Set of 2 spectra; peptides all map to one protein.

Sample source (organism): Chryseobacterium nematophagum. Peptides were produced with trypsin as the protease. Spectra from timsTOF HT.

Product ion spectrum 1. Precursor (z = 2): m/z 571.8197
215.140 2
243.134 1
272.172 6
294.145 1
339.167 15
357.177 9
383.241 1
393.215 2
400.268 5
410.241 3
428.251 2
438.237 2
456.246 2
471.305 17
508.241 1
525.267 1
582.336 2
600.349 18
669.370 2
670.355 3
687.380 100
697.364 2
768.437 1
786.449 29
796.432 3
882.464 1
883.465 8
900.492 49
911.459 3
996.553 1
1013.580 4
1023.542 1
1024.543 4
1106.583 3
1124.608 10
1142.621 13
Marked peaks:
272.172 → y2
400.268 → y3
471.305 → y4
600.349 → y5
687.380 → y6
786.449 → y7
900.492 → y8
1013.580 → y9
243.134 → b2
357.177 → b3
456.246 → b4
383.241 → y3-NH3
582.336 → y5-H2O
669.370 → y6-H2O
670.355 → y6-NH3
768.437 → y7-H2O
883.465 → y8-NH3
996.553 → y9-NH3
339.167 → b3-H2O
438.237 → b4-H2O
525.267 → b5-H2O
215.140 → a2
428.251 → a4
1142.621 → parent
Matches:
1. ELNVSEAKPR, 90%

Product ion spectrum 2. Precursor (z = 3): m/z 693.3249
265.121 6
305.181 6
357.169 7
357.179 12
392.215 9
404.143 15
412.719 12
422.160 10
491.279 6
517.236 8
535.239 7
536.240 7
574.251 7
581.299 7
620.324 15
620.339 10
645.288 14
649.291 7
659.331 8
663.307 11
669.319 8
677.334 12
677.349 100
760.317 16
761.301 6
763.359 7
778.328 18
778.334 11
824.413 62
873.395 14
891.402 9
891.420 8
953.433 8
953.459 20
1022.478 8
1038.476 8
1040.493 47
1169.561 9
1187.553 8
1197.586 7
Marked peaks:
305.181 → y3
392.215 → y4
491.279 → y5
620.324 → y6
677.349 → y7
824.413 → y8
412.719 → y8++
953.459 → y9
1040.493 → y10
1187.553 → y11
422.160 → b3
535.239 → b4
663.307 → b5
778.328 → b6
891.402 → b7
1038.476 → b8
659.331 → y7-H2O
1022.478 → y10-H2O
1169.561 → y11-H2O
763.359 → y14-H2O++
404.143 → b3-H2O
517.236 → b4-H2O
645.288 → b5-H2O
760.317 → b6-H2O
761.301 → b6-NH3
873.395 → b7-H2O
265.121 → a2
357.179 → int. LQD
Matches:
1. EYELQDLFSEFGEVSSAK, 99%

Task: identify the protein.
RNA-binding protein (D1631_10345, A0A3M7TI25).

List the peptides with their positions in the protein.
EYELQDLFSEFGEVSSAK (14-31), ELNVSEAKPR (70-79).

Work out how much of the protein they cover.
They cover 28 of 120 residues (23%).